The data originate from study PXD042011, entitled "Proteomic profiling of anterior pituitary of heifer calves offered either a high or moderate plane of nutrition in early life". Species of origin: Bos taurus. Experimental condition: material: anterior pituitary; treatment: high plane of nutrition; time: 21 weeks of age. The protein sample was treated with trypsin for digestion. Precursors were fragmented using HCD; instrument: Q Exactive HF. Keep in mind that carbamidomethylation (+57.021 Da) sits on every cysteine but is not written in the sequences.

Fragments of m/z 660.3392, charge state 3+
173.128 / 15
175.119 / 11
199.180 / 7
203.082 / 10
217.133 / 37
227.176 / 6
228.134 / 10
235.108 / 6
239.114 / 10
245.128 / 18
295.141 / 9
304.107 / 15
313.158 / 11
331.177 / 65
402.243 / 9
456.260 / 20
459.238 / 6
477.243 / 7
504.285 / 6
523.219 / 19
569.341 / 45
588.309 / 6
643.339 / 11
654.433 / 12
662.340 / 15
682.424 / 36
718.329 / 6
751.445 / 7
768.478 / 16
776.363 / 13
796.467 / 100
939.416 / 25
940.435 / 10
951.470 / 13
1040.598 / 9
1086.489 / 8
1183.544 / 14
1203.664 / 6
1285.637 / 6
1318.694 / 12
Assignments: int. LL-CO (199.180), int. PF-CO (217.133), int. LL (227.176), int. LN (228.134), int. PF (245.128), y2-H2O (331.177), b4 (456.260), y3-H2O (459.238), y3 (477.243), int. PFYD (523.219), b5 (569.341), a6 (654.433), b6 (682.424), a7 (768.478), y6 (776.363), b7 (796.467), y7 (939.416), b9 (1040.598), y8 (1086.489), y9 (1183.544), b10 (1203.664), b11 (1318.694)
Proposed peptides:
  RLGELLNPFYDPSQW[Oxidation]K: 0.70
Neutral mass: 1977.996 Da